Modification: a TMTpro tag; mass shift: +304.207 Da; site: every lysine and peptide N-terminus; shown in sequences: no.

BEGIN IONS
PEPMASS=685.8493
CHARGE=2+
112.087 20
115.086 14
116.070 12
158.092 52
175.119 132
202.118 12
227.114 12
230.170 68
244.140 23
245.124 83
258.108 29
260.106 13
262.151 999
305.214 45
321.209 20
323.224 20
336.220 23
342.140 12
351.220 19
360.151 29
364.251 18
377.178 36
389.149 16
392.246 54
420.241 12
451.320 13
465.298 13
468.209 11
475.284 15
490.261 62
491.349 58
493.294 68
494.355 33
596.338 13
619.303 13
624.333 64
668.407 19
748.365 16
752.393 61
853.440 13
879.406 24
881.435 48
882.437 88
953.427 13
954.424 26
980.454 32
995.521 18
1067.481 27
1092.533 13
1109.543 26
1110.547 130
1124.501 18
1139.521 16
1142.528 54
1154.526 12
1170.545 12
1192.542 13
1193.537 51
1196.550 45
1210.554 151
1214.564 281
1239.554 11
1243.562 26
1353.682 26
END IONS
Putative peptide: STMQELN(+0.98)SR, firm
Calculated mass: 1369.6832 Da | Precursor mass error: +0.6 ppm | Backbone bonds with an ion: 8 of 8 | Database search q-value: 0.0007 | Organism: Homo sapiens | Precursor neutral mass: 1369.684 Da | Residues the ladder does not order: none
Peak labels: 262.15 y2, 175.12 y1, 245.12 y2-NH3, 493.29 b2, 624.33 b3, 490.26 y4, 752.39 b4, 392.25 b1, 158.09 y1-NH3, 881.44 b5, 305.21 cleaved tag, 377.18 y3, 360.15 y3-NH3, 258.11 int QE, 1109.54 b7, 244.14 y2-H2O, 112.09 immonium R-NH3, 364.25 a1, 389.15 int MQE, 475.28 b2-H2O, 853.44 a5, 596.34 a3, 619.30 y5, 260.11 int MQ, 465.30 a2

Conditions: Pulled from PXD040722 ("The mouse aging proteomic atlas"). Origin (species): Mus musculus. The sample: strain: C57BL/6J; genotype: wild type; mixed in run: ages 6, 15, 24 and 30 months. Protein cleavage by trypsin. Acquired on Orbitrap Fusion Lumos.